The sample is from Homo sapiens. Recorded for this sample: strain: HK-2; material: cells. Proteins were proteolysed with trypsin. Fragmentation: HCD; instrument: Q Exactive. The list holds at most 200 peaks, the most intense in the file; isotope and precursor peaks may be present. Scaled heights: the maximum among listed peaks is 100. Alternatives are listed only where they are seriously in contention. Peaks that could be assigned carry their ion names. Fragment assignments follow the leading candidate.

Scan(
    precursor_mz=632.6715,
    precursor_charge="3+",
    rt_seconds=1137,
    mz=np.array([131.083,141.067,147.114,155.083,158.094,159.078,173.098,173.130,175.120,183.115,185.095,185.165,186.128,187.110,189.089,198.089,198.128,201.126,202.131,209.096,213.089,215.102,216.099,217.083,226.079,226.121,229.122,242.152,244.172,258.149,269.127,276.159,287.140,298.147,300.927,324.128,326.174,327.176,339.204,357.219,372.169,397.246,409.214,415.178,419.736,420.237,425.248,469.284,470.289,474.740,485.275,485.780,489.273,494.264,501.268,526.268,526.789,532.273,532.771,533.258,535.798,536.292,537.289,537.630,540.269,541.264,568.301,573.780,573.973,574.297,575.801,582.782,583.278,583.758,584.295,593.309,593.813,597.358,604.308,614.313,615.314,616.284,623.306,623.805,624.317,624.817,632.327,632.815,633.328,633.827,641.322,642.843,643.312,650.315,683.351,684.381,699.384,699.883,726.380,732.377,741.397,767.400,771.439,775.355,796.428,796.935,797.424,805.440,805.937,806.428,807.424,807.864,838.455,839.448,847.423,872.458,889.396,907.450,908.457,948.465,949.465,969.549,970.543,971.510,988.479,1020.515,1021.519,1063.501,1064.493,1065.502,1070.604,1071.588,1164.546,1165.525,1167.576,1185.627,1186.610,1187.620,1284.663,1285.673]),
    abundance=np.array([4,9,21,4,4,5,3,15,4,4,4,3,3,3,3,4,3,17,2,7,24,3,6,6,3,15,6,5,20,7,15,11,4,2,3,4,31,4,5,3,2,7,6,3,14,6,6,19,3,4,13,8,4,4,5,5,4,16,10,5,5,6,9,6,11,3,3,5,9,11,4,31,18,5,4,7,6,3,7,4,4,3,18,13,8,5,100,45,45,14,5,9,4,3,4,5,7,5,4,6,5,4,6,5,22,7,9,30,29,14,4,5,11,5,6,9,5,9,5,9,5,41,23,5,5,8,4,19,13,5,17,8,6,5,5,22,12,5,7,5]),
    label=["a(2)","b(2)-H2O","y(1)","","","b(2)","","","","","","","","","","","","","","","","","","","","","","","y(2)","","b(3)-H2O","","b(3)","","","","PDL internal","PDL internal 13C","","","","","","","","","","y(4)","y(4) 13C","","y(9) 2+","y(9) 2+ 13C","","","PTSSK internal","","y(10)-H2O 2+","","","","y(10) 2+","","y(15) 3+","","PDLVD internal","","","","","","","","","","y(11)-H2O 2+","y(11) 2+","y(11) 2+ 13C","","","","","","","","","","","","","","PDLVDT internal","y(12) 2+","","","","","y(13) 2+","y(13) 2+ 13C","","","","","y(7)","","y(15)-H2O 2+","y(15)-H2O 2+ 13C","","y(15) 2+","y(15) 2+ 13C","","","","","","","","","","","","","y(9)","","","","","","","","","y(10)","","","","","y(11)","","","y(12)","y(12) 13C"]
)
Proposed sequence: ASQPDLVDTPTSSKPQPK
Assignment confidence: almost certain, 99%
Monoisotopic mass: 1894.9636 Da; Precursor mass error: +15.3 ppm; Intensity explained: 32%; Backbone bonds with an ion: 11 of 17; From protein: Proliferation marker protein Ki-67 (MKI67, P46013); Residues whose order the peaks leave open: A1-S2, P4-D5, P10-T11, S12-K14, P15-Q16